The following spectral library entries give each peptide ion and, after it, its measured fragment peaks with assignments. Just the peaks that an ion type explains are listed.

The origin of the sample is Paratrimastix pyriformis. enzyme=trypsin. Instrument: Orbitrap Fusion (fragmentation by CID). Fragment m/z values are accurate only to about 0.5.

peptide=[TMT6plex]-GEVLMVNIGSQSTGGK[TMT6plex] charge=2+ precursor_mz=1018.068
peak 416.3 / 298 [b2] | peak 515.4 / 482 [b3] | peak 591.5 / 150 [y4] | peak 628.3 / 766 [b4] | peak 678.3 / 239 [y5] | peak 759.4 / 780 [b5] | peak 760.4 / 104 [b5 iso1] | peak 858.5 / 757 [b6] |
peak 893.5 / 199 [y7] | peak 950.5 / 815 [y8] | peak 951.3 / 205 [y8 iso1] | peak 972.6 / 712 [b7] | peak 1009.4 / 232 [parent-H2O²⁺] | peak 1010.0 / 202 [parent-NH3²⁺] | peak 1063.6 / 255 [y9] | peak 1085.8 / 429 [b8] |
peak 1142.7 / 149 [b9] | peak 1143.8 / 113 [b9 iso1] | peak 1177.8 / 999 [y10] | peak 1178.8 / 324 [y10 iso1] | peak 1276.8 / 799 [y11] | peak 1278.0 / 158 [y11 iso1] | peak 1389.7 / 107 [y12-H2O] | peak 1407.8 / 369 [y12] |
peak 1444.8 / 141 [b12] | peak 1521.0 / 398 [y13]
Conf.: 0.99